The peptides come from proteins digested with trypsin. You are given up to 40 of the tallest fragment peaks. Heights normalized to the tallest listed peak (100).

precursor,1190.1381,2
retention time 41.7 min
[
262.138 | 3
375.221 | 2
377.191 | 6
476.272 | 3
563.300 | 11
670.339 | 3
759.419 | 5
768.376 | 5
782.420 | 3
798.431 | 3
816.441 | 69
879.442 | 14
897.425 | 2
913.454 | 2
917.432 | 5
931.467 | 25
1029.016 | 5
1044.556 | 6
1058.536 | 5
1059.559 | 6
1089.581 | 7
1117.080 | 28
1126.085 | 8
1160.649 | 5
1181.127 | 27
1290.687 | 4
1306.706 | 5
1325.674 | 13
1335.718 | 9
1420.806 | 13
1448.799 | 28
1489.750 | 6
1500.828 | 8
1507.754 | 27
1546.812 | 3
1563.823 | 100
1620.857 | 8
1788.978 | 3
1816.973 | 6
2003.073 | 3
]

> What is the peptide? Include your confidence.
#1 YGRPGGYKPIVFIN[+0.9840]GPVSTLDK	0.99

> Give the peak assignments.
1563.823: b(14); 816.441: y(8); 1448.799: b(13); 1117.080: b(21)++; 1181.127: precursor-H2O++; 931.467: y(9); 879.442: b(8); 1420.806: a(13); 563.300: y(5); 1335.718: b(12); 1500.828: y(14); 1620.857: b(15); 1089.581: b(10); 1059.559: b(20)++; 377.191: b(3); 1816.973: b(17); 1044.556: y(10); 759.419: y(7); 1290.687: y(12); 2003.073: y(19); 476.272: y(4); 262.138: y(2); 782.420: b(14)++; 1788.978: a(17); 798.431: y(8)-H2O; 913.454: y(9)-H2O; 375.221: y(3)

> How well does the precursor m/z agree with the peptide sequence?
The calculated m/z equals 1190.1390; accordingly, the error equals -0.7 ppm.

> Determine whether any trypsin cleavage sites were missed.
It has none.

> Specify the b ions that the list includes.
b3, b8, b10, b12, b13, b14, b15, b17, b20 and b21.

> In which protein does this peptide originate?
alpha,alpha-trehalose-phosphate synthase (UDP-forming) (AT9943_LOCUS7066, A0A7G2EA07), residues 395 to 416.